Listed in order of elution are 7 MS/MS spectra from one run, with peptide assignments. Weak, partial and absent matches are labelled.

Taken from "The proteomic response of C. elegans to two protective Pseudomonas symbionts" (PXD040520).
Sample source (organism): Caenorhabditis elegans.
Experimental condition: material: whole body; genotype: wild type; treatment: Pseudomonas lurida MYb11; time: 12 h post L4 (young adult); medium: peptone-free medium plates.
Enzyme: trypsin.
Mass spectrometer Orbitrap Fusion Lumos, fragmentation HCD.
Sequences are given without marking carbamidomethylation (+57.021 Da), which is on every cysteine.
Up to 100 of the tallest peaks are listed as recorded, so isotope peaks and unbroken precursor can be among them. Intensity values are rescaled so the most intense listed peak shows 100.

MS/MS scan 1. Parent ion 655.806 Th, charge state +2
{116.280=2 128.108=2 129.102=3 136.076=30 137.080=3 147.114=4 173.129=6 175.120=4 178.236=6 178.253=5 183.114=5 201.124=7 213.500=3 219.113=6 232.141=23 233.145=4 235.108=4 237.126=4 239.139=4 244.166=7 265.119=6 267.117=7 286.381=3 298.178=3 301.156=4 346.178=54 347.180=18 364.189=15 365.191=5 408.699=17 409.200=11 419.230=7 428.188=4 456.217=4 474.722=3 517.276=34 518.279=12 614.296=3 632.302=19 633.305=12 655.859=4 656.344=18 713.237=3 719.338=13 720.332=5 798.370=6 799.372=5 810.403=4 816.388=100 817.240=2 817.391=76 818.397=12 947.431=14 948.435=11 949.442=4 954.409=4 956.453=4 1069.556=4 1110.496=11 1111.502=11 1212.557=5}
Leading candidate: not identified
Precursor neutral mass: 1309.597 Da

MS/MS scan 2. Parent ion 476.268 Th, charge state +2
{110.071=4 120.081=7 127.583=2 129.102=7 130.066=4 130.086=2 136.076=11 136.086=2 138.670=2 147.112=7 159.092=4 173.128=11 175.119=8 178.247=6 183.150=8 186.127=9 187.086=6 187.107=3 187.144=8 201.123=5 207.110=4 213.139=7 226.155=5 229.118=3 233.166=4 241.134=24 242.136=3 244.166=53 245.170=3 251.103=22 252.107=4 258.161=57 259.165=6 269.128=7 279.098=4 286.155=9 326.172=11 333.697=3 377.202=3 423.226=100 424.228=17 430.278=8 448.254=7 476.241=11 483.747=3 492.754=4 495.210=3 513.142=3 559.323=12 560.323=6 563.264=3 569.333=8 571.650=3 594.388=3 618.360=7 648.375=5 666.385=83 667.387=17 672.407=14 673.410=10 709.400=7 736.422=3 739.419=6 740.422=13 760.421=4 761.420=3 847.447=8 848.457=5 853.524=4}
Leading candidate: WVPPIDPK
Confidence: 0.60
Precursor neutral mass: 950.521 Da
Peaks accounted for: y1-H2O+ at 129.102, y1-NH3+ at 130.086, y1+ at 147.112, imm. W at 159.092, y2-H2O+ at 226.155, y2+ at 244.166, y2+ isotope at 245.170, a2+ at 258.161, a2+ isotope at 259.165, b2+ at 286.155, internal-PID at 326.172, y6++ at 333.697, internal-PPID at 423.226, internal-PPID isotope at 424.228, y5+ at 569.333, y6-H2O+ at 648.375, y6+ at 666.385, y6+ isotope at 667.387

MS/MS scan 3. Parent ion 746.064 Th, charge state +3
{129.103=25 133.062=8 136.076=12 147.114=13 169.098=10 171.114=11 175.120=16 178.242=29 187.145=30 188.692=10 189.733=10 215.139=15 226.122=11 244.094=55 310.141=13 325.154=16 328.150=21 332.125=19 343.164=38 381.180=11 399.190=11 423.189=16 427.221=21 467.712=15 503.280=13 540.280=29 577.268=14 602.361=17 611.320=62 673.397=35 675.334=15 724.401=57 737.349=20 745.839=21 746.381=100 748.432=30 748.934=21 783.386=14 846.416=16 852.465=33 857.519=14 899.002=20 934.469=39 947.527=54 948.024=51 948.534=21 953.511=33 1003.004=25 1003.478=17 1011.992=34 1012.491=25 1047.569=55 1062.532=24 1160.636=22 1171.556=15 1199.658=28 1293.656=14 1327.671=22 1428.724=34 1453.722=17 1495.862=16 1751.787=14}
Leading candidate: QDVPATEPAKDLNAIAVENIK
Confidence: 0.99
Mods: none; Molecular formula: C97H162N26O34; Calculated monoisotopic mass: 2235.1747 Da; Backbone bonds with an ion: 10 of 20; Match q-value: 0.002; Taxon: Caenorhabditis elegans; Precursor neutral mass: 2235.170 Da
Peaks accounted for: y1-H2O+ at 129.103, y1+ at 147.114, b2+ at 244.094, internal-TEP-H2O at 310.141, b3-H2O+ at 325.154, internal-TEP at 328.150, b3+ at 343.164, internal-PATE at 399.190, b4-NH3+ at 423.189, y4+ at 503.280, y5+ at 602.361, y6+ at 673.397, y14++ at 748.432, y14++ isotope at 748.934, y8+ at 857.519, y17++ at 899.002, y18++ at 947.527, y18++ isotope at 948.024, y18++ 2nd isotope at 948.534, y11+ at 1199.658, y14+ at 1495.862

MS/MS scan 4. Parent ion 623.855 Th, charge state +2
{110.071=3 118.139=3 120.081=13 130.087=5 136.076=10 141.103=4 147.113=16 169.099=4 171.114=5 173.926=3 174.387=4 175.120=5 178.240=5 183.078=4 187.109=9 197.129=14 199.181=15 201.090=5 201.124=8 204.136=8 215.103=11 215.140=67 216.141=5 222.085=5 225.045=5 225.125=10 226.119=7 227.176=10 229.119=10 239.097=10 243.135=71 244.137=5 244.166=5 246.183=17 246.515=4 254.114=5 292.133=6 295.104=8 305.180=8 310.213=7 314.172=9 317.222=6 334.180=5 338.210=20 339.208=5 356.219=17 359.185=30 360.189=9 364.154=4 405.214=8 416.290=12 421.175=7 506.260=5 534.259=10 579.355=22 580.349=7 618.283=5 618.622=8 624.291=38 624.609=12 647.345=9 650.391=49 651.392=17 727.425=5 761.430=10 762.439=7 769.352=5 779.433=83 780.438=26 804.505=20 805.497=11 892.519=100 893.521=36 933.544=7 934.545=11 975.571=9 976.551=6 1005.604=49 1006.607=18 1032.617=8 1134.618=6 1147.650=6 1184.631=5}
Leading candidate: VDVEGGFLILGK
Confidence: 0.90
Mods: none; Molecular formula: C58H95N13O17; Calculated monoisotopic mass: 1245.6969 Da; Backbone bonds with an ion: 7 of 11; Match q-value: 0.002; Taxon: Caenorhabditis elegans; Precursor neutral mass: 1245.695 Da
Peaks accounted for: imm. F at 120.081, y1-NH3+ at 130.087, y1+ at 147.113, a2+ at 187.109, y2+ at 204.136, b2+ at 215.103, b3+ at 314.172, y3+ at 317.222, y8+ at 804.505, y9+ at 933.544, y10+ at 1032.617, y11+ at 1147.650
Probable co-eluting peptide: ELILEAYGIVK [z=2] - b2+ at 243.135, y2+ at 246.183, b3+ at 356.219, y4+ at 416.290, y5+ at 579.355, y6+ at 650.391, y7+ at 779.433, y8+ at 892.519, y9+ at 1005.604

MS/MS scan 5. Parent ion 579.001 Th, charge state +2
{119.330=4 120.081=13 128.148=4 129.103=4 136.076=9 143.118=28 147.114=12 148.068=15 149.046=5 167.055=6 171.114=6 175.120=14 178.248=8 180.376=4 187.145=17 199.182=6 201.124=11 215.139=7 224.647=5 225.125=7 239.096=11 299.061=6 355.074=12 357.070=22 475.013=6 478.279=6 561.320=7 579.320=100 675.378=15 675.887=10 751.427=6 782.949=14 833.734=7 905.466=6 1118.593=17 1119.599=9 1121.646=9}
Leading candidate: not identified
Precursor neutral mass: 1155.987 Da

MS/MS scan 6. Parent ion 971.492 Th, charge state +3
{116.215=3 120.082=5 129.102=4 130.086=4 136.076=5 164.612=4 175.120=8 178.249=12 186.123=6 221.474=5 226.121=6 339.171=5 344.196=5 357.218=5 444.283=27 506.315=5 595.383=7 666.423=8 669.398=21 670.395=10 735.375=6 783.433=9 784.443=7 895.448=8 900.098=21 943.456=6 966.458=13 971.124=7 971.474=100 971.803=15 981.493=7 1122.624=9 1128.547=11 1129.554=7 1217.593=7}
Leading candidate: no peptide assigned
Precursor neutral mass: 2911.454 Da
Several fragments fit a peptide of similar m/z: APSLIIAPDGSVLFECICNANPQPTVK [z=3] - y4+ at 444.283, b6+ at 595.383, b7+ at 666.423, y6+ at 669.398, y7+ at 783.433, y10+ at 1128.547

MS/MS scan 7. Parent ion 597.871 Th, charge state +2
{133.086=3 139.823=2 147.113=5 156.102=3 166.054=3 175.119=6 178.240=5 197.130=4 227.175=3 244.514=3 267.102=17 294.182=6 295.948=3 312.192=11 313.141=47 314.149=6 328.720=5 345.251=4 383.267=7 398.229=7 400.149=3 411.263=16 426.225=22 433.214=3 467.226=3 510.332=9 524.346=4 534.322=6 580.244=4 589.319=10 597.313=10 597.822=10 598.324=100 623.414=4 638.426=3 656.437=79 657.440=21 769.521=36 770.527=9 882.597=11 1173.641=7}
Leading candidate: unidentified
Precursor neutral mass: 1193.727 Da